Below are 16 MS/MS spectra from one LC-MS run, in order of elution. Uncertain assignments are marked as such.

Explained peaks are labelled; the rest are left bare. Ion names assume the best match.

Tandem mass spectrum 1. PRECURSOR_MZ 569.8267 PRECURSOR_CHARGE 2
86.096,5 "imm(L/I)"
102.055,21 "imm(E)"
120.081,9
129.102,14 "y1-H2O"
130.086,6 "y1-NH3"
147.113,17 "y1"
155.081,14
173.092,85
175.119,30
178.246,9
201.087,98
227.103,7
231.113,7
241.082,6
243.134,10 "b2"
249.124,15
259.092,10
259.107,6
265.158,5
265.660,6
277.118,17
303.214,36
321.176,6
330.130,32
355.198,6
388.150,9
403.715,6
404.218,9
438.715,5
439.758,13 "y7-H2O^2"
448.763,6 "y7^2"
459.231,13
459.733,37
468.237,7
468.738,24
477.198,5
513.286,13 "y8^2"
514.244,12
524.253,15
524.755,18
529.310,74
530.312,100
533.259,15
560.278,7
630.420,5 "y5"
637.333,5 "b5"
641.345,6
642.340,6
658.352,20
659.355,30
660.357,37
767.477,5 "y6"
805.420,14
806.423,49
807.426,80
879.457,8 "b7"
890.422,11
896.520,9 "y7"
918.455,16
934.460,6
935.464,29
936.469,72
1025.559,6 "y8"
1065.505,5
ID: IEEHKELLK
Confidence in the match: 0.90
Matched intensity: 11%
Bond coverage: 7 of 8
Precursor neutral mass: 1137.639 Da
Peptide ends: one end was not made by the enzyme

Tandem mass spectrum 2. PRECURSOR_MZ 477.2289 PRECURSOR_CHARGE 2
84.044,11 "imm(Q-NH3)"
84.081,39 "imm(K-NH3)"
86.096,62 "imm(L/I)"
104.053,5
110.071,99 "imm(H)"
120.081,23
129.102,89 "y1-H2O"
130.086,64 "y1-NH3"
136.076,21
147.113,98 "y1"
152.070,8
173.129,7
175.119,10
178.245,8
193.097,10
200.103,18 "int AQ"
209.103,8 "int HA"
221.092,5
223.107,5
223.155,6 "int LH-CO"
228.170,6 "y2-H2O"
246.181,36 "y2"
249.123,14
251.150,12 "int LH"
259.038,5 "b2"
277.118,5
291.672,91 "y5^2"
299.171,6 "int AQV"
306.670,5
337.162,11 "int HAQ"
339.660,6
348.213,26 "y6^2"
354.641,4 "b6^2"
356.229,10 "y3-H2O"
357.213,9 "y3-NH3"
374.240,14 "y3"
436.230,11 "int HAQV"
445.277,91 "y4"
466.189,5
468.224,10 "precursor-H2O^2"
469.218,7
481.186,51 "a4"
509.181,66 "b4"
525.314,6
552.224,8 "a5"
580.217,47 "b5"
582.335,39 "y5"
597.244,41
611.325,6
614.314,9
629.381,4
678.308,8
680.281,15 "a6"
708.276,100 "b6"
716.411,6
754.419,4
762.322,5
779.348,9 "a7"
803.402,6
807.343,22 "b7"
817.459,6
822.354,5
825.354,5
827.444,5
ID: C[Pyro-carbamidomethyl]DLHAQVK
Confidence in the match: 0.75
Precursor neutral mass: 952.443 Da

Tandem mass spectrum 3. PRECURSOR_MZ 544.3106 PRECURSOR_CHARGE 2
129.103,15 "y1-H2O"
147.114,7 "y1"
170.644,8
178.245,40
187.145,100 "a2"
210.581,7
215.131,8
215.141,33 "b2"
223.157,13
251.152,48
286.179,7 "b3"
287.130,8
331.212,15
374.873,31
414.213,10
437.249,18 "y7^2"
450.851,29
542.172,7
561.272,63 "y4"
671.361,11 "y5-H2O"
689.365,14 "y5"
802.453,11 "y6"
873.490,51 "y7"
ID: TIAIKPW[Oxidation]DK
Confidence in the match: 0.70
Precursor neutral mass: 1086.607 Da

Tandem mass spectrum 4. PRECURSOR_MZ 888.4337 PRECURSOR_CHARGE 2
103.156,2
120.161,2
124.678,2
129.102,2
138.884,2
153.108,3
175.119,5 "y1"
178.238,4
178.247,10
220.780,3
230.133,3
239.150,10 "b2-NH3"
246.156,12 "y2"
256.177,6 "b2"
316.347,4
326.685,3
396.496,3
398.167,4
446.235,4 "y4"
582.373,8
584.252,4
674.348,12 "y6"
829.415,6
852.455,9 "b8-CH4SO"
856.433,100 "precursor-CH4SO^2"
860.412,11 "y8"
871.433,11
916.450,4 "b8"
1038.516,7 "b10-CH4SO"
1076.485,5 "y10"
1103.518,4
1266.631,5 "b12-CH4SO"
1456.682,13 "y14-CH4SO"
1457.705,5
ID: VRPSM[Oxidation]ITDADVEAEAR
Confidence in the match: 0.85
Matched intensity: 70%
Bond coverage: 7 of 15
Precursor neutral mass: 1774.853 Da
Peptide ends: one end was not made by the enzyme

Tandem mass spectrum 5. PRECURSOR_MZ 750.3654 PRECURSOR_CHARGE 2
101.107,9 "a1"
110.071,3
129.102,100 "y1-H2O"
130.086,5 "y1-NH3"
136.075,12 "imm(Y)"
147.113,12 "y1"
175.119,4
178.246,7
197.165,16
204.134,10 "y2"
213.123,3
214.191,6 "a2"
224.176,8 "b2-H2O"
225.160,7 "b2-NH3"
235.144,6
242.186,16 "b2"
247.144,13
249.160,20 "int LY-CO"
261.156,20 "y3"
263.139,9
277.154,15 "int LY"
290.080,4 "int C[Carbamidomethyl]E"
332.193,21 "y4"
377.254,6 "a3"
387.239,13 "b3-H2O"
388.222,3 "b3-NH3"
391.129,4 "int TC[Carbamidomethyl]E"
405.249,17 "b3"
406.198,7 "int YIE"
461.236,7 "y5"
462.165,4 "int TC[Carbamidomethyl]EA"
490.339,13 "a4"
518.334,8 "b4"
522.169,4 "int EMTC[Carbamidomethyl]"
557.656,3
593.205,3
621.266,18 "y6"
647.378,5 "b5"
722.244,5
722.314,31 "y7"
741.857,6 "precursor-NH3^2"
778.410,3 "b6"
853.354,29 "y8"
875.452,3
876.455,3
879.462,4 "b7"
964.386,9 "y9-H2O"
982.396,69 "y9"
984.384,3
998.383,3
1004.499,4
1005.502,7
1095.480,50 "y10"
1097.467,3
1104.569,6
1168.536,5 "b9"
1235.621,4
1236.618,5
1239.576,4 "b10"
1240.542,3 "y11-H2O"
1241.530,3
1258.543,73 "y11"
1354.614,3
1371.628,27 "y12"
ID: KLYIEMTC[Carbamidomethyl]EAGGK
Confidence in the match: 0.99
Matched intensity: 85%
Bond coverage: 12 of 12
Precursor neutral mass: 1498.716 Da
Peptide ends: one end was not made by the enzyme

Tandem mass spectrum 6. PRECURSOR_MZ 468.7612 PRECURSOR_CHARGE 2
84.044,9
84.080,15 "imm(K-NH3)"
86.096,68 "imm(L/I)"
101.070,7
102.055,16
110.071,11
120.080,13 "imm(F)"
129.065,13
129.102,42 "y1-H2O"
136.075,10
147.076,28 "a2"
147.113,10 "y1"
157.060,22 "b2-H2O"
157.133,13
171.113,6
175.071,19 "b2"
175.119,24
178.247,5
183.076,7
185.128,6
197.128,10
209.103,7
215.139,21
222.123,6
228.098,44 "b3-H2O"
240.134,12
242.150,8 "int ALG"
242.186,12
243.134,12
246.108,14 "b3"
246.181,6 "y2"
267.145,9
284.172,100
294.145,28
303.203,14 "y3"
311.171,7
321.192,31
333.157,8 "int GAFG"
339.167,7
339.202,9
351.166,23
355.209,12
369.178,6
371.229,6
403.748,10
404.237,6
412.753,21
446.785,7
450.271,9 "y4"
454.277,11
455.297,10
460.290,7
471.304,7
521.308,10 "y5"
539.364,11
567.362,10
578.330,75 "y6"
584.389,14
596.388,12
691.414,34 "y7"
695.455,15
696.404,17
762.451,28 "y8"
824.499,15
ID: SSALGAFGVK
Confidence in the match: 0.99
Matched intensity: 43%
Bond coverage: 8 of 9
Precursor neutral mass: 935.508 Da
Peptide ends: one end was not made by the enzyme

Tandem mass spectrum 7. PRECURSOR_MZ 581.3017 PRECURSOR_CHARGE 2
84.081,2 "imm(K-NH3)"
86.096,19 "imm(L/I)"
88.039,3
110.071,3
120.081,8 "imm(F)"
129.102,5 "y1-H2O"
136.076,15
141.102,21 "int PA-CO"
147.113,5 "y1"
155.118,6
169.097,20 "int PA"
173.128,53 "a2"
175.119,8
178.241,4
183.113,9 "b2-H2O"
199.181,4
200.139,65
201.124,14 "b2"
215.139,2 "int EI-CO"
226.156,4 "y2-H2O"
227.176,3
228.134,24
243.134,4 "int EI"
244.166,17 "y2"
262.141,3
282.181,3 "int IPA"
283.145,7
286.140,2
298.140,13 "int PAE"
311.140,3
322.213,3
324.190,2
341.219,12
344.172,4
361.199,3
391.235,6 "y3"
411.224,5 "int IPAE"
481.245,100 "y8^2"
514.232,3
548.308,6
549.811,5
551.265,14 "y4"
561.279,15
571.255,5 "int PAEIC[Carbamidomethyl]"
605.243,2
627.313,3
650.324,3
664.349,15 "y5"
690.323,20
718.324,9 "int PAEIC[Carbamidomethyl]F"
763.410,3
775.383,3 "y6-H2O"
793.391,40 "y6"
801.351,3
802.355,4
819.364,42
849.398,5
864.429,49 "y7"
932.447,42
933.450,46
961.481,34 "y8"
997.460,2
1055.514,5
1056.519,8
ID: SIPAEIC[Carbamidomethyl]FPK
Confidence in the match: 0.99
Matched intensity: 55%
Bond coverage: 8 of 9
Precursor neutral mass: 1160.589 Da
Peptide ends: one end was not made by the enzyme

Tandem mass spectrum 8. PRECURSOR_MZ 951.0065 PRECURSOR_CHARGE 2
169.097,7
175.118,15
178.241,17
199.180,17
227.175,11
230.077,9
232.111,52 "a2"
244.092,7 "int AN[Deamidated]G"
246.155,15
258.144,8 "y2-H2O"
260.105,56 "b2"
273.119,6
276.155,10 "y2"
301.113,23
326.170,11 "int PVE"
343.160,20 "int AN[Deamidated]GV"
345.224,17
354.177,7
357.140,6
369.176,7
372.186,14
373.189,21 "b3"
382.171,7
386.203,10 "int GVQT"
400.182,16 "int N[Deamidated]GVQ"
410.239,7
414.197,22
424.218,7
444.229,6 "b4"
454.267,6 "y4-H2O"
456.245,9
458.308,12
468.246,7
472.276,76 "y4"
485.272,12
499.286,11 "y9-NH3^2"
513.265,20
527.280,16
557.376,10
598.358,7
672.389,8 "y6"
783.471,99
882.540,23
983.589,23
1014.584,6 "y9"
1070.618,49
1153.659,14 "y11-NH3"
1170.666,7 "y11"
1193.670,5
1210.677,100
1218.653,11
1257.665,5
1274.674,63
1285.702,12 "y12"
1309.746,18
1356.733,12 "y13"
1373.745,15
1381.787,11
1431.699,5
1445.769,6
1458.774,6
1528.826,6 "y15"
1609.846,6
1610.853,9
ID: C[Carbamidomethyl]VIATAN[Deamidated]GVQTLSIPVEK
Confidence in the match: 0.99
Matched intensity: 33%
Bond coverage: 10 of 17
Precursor neutral mass: 1899.998 Da

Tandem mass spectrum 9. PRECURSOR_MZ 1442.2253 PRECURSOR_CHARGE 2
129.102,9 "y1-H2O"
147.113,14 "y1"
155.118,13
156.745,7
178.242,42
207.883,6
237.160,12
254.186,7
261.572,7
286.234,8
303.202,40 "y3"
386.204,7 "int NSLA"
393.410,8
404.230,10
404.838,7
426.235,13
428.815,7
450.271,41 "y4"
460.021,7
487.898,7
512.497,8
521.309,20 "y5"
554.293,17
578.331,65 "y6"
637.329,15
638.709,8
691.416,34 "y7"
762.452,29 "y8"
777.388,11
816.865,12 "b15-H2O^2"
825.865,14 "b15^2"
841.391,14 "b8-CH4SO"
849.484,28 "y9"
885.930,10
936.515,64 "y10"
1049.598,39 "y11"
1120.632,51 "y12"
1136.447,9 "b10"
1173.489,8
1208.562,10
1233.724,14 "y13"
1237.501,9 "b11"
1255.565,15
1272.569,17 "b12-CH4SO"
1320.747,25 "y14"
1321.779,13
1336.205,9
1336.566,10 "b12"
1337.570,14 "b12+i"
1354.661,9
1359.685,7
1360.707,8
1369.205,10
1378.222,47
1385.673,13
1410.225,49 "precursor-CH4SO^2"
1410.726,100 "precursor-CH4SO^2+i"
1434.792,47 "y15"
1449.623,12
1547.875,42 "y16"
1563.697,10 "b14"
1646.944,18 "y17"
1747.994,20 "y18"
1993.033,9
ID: VK[Acetyl]GDQM[Oxidation]GMC[Carbamidomethyl]ATVINSLALSSALGAFGVK
Confidence in the match: 0.55
Close rivals: [Acetyl]-VKGDQM[Oxidation]GMC[Carbamidomethyl]ATVINSLALSSALGAFGVK (confidence 0.20); [Acetyl]-VKGDQMGM[Oxidation]C[Carbamidomethyl]ATVINSLALSSALGAFGVK (confidence 0.10)
Localization is not certain.
Precursor neutral mass: 2882.436 Da

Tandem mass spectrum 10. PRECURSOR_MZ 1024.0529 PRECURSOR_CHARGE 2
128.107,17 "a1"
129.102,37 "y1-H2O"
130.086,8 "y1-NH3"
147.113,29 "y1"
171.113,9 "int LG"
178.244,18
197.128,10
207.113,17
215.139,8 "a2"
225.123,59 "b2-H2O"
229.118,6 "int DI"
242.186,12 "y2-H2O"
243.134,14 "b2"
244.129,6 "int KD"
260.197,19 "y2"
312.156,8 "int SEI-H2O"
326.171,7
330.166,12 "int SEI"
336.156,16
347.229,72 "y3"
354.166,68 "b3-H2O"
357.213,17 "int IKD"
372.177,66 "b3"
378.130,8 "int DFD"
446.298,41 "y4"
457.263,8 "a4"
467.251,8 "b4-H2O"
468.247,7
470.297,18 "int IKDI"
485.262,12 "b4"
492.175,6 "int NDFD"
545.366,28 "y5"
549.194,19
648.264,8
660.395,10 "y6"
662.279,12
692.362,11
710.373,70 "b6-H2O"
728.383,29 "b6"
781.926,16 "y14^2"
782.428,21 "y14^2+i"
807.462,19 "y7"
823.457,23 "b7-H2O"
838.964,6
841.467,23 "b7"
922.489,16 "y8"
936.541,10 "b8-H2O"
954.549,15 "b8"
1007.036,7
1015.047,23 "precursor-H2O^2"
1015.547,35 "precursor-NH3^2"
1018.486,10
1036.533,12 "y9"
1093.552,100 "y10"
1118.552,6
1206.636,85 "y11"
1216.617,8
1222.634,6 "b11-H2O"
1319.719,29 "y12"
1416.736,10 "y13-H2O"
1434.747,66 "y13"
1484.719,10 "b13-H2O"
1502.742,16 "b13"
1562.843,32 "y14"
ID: [Acetyl]-LSEIKDILGNDFDVVSLK
Confidence in the match: 0.90
Matched intensity: 89%
Bond coverage: 16 of 17
Precursor neutral mass: 2046.091 Da

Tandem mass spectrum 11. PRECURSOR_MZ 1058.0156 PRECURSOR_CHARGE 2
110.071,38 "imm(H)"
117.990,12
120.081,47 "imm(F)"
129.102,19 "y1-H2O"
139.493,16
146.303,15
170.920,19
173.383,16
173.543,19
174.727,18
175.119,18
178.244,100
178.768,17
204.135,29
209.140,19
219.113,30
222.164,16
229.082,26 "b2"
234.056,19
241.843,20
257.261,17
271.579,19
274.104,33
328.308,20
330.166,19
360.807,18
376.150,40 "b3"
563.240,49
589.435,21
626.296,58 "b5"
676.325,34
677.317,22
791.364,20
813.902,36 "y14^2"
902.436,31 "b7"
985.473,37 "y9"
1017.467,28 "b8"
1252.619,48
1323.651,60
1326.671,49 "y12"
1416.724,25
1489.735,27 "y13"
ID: [Acetyl]-DAFLHYLDLGSQFNSFAK
Confidence in the match: 0.30
Precursor neutral mass: 2114.017 Da

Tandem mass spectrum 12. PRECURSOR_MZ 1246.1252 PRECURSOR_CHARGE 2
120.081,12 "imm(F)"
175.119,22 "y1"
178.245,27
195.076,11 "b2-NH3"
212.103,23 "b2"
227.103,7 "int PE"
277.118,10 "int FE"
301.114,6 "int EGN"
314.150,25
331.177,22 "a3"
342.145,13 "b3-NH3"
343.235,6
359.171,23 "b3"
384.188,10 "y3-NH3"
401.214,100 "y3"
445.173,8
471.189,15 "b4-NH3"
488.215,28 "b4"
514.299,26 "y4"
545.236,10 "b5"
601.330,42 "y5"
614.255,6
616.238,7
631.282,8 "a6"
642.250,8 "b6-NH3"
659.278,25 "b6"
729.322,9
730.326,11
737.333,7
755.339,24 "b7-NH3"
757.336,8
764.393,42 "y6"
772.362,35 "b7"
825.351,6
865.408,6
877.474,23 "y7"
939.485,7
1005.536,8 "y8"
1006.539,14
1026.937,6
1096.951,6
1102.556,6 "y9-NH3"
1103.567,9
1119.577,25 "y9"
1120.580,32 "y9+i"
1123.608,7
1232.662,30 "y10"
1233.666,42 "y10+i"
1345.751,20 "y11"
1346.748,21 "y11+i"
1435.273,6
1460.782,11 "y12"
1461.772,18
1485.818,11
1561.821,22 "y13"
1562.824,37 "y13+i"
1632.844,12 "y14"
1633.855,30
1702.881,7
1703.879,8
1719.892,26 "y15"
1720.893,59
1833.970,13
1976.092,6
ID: [Delta:H(2)C(2)]-QGFEGNLSATDILNQIYSLPER
Confidence in the match: 0.90
Matched intensity: 72%
Bond coverage: 19 of 21
Precursor neutral mass: 2490.236 Da

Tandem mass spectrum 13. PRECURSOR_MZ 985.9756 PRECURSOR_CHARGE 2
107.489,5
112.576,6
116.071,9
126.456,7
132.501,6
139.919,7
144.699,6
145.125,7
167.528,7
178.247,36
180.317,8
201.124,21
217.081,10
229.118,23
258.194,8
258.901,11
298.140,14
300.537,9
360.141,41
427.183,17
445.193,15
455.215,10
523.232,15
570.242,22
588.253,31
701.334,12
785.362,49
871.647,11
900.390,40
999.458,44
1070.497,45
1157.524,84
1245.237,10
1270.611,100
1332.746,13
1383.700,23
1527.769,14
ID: no peptide assigned
Precursor neutral mass: 1969.937 Da

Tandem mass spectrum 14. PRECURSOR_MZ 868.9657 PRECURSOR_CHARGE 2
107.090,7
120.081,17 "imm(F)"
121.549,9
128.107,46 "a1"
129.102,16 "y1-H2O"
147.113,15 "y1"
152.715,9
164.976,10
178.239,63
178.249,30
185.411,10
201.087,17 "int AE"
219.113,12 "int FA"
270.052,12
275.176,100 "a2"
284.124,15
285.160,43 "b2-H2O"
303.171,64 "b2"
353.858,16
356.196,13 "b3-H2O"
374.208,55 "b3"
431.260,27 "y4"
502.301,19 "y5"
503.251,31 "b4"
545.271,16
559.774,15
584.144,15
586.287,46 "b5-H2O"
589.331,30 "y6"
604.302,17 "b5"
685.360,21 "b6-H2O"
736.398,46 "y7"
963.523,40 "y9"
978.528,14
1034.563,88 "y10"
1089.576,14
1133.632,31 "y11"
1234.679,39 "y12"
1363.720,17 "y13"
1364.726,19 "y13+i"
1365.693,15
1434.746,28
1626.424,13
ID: [Acetyl]-LFAETVANIFSANGIK
Confidence in the match: 0.70
Precursor neutral mass: 1735.917 Da

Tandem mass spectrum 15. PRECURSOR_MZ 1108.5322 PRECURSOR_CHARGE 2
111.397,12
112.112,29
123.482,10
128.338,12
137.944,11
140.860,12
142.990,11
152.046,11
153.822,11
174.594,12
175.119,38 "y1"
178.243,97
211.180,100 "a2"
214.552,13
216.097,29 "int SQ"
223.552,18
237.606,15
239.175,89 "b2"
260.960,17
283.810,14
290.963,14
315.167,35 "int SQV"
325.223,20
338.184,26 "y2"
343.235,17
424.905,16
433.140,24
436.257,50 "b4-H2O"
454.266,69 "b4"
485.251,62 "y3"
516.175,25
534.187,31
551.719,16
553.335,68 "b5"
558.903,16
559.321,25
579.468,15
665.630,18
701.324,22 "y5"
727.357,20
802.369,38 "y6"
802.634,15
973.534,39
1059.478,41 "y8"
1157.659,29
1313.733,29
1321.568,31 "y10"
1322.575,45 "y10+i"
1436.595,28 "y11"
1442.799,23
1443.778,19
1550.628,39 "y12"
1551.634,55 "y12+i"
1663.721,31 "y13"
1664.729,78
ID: [Delta:H(2)C(2)]-VLSQVLNDFDQETTDFYR
Confidence in the match: 0.85
Matched intensity: 53%
Bond coverage: 12 of 17
Precursor neutral mass: 2215.050 Da

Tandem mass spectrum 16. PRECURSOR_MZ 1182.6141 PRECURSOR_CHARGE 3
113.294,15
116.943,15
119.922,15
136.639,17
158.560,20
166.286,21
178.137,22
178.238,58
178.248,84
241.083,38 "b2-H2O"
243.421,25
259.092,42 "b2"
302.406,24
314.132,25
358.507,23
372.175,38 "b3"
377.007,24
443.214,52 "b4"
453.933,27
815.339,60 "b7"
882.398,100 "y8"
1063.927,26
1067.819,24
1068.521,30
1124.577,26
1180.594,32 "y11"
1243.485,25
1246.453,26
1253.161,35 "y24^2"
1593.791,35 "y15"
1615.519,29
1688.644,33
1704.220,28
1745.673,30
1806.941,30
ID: [Acetyl]-DTIAENELIITADTVVIVGNEILGKPHDDAEAK
Confidence in the match: 0.40
Precursor neutral mass: 3544.820 Da

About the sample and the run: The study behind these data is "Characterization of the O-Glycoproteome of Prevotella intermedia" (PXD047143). The sample analysed here came from Prevotella intermedia ATCC 25611 = DSM 20706. Recorded for this sample: strain: ATCC 25611. Cleaved with trypsin. MS2 spectra: HCD, acquired on Orbitrap Fusion Lumos.